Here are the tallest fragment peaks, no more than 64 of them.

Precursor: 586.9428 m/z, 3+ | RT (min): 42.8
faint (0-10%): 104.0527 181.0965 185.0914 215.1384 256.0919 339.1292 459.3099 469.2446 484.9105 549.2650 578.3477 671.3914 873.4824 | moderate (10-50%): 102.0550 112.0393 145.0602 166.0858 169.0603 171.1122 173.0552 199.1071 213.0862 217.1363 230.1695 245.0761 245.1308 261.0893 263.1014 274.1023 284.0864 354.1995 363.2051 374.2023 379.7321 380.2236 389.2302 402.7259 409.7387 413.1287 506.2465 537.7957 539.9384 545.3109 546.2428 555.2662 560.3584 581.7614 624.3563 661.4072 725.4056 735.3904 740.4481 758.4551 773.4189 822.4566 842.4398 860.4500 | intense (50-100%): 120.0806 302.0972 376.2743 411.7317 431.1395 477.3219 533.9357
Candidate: [+42.0106]-SGDEMIFDPTM[+15.9949]TK[+229.1629] (99%)
Elemental formula: C72[13C]4H120N15[15N]O27S2; Monoisotopic mass: 1757.8055 Da; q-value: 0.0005; Protein match: Eukaryotic translation initiation factor 2 subunit 2 (eif2s2, Q6NY78); Residues: 2-14; Species: Danio rerio
What each peak is:
| m/z | ion |
|---|---|
| 102.0550 | a1+ |
| 104.0527 | immonium M |
| 120.0806 | immonium F |
| 145.0602 | internal GD-CO |
| 169.0603 | b2-H2O+ |
| 171.1122 | internal PT-CO |
| 173.0552 | internal GD |
| 181.0965 | internal PT-H2O |
| 185.0914 | internal DP-CO |
| 199.1071 | internal PT |
| 213.0862 | internal DP |
| 217.1363 | internal MI-CO |
| 230.1695 | intact tag |
| 245.0761 | internal DE |
| 245.1308 | internal MI |
| 261.0893 | internal EM |
| 263.1014 | internal FD |
| 274.1023 | a3+ |
| 284.0864 | b3-H2O+ |
| 302.0972 | b3+ |
| 354.1995 | y4-H2O++ |
| 363.2051 | y4++ |
| 376.2743 | y1+ |
| 379.7321 | y5-CH4SO++ |
| 402.7259 | y5-H2O++ |
| 411.7317 | y5++ |
| 413.1287 | b4-H2O+ |
| 431.1395 | b4+ |
| 459.3099 | y2-H2O+ |
| 469.2446 | y6++ |
| 477.3219 | y2+ |
| 560.3584 | y3-CH4SO+ |
| 624.3563 | y3+ |
| 661.4072 | y4-CH4SO+ |
| 725.4056 | y4+ |
| 758.4551 | y5-CH4SO+ |
| 822.4566 | y5+ |
| 873.4824 | y6-CH4SO+ |

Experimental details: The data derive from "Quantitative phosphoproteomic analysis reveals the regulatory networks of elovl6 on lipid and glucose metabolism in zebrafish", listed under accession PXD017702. The sample comes from Danio rerio. The sample: material: liver; extract: IMAC phosphopeptide enrichment; tmt mix: wild type and elovl6 knockout livers. Cleaved with trypsin. Precursors were fragmented using HCD; instrument: Q Exactive Plus.